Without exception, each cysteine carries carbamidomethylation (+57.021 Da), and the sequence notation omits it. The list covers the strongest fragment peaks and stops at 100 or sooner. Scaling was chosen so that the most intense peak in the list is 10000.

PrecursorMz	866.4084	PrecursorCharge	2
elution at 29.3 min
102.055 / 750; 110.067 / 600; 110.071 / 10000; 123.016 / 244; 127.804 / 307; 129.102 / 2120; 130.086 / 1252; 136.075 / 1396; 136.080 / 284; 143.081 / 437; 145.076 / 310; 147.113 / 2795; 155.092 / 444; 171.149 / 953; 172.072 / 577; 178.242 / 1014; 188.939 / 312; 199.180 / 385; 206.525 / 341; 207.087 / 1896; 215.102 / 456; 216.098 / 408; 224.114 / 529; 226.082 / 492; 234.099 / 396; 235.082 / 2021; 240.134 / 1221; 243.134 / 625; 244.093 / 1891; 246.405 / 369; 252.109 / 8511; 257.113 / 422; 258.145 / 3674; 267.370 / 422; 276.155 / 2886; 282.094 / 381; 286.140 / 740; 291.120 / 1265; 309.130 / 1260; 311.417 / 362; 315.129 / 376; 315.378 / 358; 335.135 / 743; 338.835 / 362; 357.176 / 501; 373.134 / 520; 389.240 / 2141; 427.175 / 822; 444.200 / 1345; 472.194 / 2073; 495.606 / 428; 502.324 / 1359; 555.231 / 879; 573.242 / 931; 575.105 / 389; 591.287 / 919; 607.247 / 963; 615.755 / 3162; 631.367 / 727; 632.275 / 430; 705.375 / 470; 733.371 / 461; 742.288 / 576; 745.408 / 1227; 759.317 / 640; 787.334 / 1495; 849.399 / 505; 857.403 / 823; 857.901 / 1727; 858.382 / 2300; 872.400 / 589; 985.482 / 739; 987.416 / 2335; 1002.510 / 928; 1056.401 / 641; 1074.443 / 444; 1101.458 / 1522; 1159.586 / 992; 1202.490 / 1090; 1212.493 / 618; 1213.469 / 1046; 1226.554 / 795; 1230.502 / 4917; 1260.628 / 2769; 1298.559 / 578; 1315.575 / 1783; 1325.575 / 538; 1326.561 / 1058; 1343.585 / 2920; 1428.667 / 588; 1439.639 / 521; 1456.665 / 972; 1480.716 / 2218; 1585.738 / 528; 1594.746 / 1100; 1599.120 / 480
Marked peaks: no assignments
Best match: unknown

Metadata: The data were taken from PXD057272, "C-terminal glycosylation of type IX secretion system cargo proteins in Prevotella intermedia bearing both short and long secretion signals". Sample organism: Prevotella intermedia ATCC 25611 = DSM 20706. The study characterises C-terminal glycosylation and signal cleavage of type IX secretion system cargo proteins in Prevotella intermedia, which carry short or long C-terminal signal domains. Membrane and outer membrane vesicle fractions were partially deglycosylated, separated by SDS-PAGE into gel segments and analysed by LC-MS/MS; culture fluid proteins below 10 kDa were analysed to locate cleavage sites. Conditions of this sample: strain: ATCC 25611; medium: brain-heart infusion and tryptic soy broth with hemin, vitamin K and cysteine; time: 24 h growth. Cleavage enzyme: trypsin. Spectrometer: Orbitrap Fusion Lumos.